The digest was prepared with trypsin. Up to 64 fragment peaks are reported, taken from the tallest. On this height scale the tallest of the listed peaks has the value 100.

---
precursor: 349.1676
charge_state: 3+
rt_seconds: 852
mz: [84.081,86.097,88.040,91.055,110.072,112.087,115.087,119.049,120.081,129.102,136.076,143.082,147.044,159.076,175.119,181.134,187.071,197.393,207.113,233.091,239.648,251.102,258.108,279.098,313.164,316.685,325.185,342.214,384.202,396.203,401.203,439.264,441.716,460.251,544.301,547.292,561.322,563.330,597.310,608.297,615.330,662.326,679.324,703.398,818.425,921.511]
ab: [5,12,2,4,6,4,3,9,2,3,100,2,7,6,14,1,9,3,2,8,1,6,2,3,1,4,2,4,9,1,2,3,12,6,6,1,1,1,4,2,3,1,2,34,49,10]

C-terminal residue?
R = arginine.

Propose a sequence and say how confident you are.
YDAAM[Oxidation]FRR
Assignment confidence: almost certain

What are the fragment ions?
Imm-D	88.04
Imm-R-17	112.09
int(AA-28)	115.09
Imm-F	120.08
Imm-Y	136.08
int(AA)	143.08
int(DA-28)	159.08
y1	175.12
int(DA)	187.07
y3^2	239.65
a2	251.10
int(DAA)	258.11
b2	279.10
y4^2	313.16
y6^2	384.20
y7^2	441.72
y4-64	561.32
y4-17	608.30
y6-64	703.40
y7-64	818.43

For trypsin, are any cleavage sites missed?
The count is 1, after R7.

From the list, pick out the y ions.
y1, y3, y4, y6 and y7.